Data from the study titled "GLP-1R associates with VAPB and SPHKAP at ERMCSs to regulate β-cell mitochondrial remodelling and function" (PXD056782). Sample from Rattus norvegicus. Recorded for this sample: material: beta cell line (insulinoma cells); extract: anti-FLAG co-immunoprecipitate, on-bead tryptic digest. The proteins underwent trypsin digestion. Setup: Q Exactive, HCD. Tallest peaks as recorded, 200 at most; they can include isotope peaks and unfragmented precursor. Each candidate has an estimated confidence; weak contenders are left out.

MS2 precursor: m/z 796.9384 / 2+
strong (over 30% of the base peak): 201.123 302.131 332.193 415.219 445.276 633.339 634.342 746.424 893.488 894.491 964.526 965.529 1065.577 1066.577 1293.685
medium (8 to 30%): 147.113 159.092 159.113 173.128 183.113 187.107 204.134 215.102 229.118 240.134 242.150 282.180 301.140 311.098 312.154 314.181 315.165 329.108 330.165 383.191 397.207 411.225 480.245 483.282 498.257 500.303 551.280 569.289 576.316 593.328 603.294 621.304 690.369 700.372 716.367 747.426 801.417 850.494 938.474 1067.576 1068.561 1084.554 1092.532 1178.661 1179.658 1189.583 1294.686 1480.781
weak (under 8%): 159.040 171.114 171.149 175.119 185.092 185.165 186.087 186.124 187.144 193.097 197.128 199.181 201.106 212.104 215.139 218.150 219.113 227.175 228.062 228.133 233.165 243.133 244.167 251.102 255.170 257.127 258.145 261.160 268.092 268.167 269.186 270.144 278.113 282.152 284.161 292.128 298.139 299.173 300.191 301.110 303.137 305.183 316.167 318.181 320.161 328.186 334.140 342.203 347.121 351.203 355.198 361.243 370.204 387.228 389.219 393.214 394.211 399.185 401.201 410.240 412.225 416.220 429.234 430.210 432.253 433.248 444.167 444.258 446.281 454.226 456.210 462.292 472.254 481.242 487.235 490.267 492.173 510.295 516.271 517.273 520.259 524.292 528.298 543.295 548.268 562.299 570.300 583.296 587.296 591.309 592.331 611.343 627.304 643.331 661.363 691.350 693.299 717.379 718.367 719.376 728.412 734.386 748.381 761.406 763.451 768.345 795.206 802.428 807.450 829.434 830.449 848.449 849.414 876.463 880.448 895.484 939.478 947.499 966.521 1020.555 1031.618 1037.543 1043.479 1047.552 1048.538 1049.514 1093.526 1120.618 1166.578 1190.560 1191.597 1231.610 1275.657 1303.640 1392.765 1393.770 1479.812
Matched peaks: y1 at 147.11, y2 at 204.13, y3 at 332.19, y4 at 445.28, y5 at 576.32, y6 at 633.34, y7 at 746.42, y8 at 893.49, y9 at 964.53, y10 at 1065.58, y11 at 1178.66, y12 at 1293.69, y13 at 1392.77, b2 at 201.12, b3 at 300.19, b4 at 415.22, b5 at 528.30, y2-H2O at 186.12, y2-NH3 at 187.11, y3-H2O at 314.18, y3-NH3 at 315.17, y8-NH3 at 876.46, y9-NH3 at 947.50, b2-H2O at 183.11, b3-H2O at 282.18, b4-H2O at 397.21, b5-H2O at 510.30, b6-H2O at 611.34, a2 at 173.13, internal-LG at 171.11, internal-QG at 186.09, internal-LT-CO at 187.14, internal-LT-H2O at 197.13, internal-VD at 215.10, internal-LT at 215.14, internal-AF at 219.11, internal-DL at 229.12, internal-FL-CO at 233.17, internal-LQ at 242.15, internal-FL at 261.16, internal-LQG at 299.17, internal-DLT-H2O at 312.15, internal-FLG at 318.18, internal-TAF at 320.16, internal-VDL at 328.19, internal-DLT at 330.17, internal-AFLG at 389.22, internal-DLTA at 401.20, internal-VDLT at 429.23, internal-GMLQ at 430.21, y3-NH3 iso1 at 316.17, b4 iso1 at 416.22, y4 iso1 at 446.28, y6 iso1 at 634.34, y7 iso1 at 747.43, y8 iso1 at 894.49, y9 iso1 at 965.53, y10 iso1 at 1066.58, y10 iso2 at 1067.58, y11 iso1 at 1179.66, y12 iso1 at 1294.69, y13 iso1 at 1393.77
Putative IDs:
* LSVDLTAFLGMLQGK (99%)
PTMs: none
Elemental formula: C72H121N17O21S
Explained intensity: 61%
Bond coverage: 13 of 14
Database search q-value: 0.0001
Source protein: Myb-binding protein 1A (Mybbp1a, O35821)
Position in protein: 1100-1114
Taxon: Rattus norvegicus
Stretches of unproven order: L1-S2